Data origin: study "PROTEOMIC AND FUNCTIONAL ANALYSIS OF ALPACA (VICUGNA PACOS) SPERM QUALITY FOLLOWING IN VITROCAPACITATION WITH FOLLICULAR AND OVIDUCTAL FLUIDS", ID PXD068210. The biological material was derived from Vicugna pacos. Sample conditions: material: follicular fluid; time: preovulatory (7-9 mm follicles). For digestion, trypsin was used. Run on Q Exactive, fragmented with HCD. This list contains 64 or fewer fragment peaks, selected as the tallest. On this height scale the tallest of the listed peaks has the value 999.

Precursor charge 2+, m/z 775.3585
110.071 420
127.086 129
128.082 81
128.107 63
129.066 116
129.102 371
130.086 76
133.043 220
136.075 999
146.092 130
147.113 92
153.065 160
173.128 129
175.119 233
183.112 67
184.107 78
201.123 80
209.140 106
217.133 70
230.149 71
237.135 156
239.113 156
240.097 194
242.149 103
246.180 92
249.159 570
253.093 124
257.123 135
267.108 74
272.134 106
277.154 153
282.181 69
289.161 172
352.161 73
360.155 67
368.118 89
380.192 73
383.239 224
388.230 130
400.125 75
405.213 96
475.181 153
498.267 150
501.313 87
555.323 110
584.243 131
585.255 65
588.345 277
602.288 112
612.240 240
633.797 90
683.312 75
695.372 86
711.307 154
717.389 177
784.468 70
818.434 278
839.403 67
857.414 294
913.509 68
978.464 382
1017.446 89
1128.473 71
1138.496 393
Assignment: YLQQC[Carbamidomethyl]PFDDHVK (high, 99%)
Elemental formula: C69H100N18O21S
Calculated monoisotopic mass: 1548.7031 Da
Mass error: -0.4 ppm
Intensity explained: 46%
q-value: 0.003
From protein: Albumin (ALB, A0A6I9IHM8)
Protein positions: 54-65
Observed mass: 1548.702 Da
Termini: one end was not made by the enzyme
Order not fixed by the main ion series: Y1-L2, P6-D8
Peak identities:
147.113	y1
246.180	y2
383.239	y3
498.267	y4
857.414	y7
1017.446	y8
277.154	b2
405.213	b3
129.102	y1-H2O
130.086	y1-NH3
839.403	y7-H2O
1128.473	y9-NH3
249.159	a2
352.161	internal DHV
360.155	internal PFD
368.118	internal DDH
475.181	internal PFDD
612.240	internal PFDDH
711.307	internal PFDDHV
110.071	immonium H
133.043	immonium C(cam)
136.075	immonium Y